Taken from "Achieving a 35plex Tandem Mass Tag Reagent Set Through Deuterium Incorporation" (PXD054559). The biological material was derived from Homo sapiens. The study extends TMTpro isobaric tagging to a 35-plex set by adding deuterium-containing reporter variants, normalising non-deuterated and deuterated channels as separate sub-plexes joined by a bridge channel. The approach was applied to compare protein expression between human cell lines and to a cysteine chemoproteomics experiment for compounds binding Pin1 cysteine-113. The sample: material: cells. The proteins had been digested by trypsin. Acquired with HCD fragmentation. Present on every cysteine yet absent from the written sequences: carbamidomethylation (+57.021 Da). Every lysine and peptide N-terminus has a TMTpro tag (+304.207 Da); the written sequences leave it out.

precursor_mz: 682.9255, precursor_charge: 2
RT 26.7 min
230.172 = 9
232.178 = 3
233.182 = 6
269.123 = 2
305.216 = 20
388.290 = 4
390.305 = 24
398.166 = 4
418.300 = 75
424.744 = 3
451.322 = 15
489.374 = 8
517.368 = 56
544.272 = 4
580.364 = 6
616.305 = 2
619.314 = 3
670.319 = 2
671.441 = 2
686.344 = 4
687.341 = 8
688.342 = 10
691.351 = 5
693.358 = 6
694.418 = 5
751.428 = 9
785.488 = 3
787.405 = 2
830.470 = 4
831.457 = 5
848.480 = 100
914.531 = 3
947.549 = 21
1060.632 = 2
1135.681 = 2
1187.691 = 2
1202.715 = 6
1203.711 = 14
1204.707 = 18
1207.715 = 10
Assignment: IVPGNEK
Certainty: high
Runners-up: none in contention
Bond coverage: 6 of 6
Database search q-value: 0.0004
Measured neutral mass: 1363.836 Da
Peak identities: 848.480 [y5+] | 418.300 [b1+] | 517.368 [b2+] | 390.305 [a1+] | 947.549 [y6+] | 305.216 [tag ion] | 451.322 [y1+] | 751.428 [y4+] | 489.374 [a2+] | 580.364 [y2+] | 831.457 [y5-NH3+] | 398.166 [internal PGNE] | 830.470 [y5-H2O+] | 914.531 [b6+] | 424.744 [y5++] | 785.488 [b5+] | 671.441 [b4+] | 269.123 [internal PGN]